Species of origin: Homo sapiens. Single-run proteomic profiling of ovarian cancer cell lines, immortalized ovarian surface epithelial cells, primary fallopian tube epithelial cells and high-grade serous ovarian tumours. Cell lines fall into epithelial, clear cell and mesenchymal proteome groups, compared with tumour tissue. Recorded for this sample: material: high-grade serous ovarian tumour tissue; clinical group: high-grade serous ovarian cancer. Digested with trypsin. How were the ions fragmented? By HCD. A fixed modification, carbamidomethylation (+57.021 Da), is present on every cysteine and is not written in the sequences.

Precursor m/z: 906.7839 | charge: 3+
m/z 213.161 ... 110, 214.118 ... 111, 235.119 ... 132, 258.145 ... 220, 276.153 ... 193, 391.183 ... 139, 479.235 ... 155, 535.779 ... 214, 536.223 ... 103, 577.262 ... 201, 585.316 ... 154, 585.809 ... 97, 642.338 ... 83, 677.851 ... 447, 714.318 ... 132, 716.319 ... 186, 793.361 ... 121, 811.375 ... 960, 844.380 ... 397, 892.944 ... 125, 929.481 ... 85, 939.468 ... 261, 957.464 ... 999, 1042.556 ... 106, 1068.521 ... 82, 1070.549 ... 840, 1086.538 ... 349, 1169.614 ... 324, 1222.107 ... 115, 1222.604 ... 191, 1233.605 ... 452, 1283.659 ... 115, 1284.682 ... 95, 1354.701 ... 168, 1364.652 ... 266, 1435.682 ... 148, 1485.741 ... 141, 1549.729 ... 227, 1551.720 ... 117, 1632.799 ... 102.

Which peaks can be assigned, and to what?
276.153: y2 +EK
391.183: y3 +D
577.262: y4 +W
714.318: y5 +H
811.375: y6 +P
939.468: y7 +K
1086.538: y8 +F
1233.605: y9 +F
1364.652: y10 +M
1435.682: y11 +A
1549.729: y12 +N
716.319: b6
844.380: b8 +GA
957.464: b9 +L
479.235: b9^2
1070.549: b10 +L
535.779: b10^2
1169.614: b11 +V
585.316: b11^2
1283.659: b12 +N
642.338: b12^2
1354.701: b13 +A
677.851: b13^2
1485.741: b14 +M
1632.799: b15 +F
1222.107: b21^2
258.145: y2-H2O
793.361: y6-H2O
1068.521: y8-H2O
929.481: y15-NH3^2
1042.556: a10
213.161: internal-LV
214.118: internal-VN
235.119: internal-PH
536.223: internal-PHWD
1222.604: b21^2+i

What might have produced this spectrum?
1. DVERTDGALLVNAMFFKPHWDEK | 0.99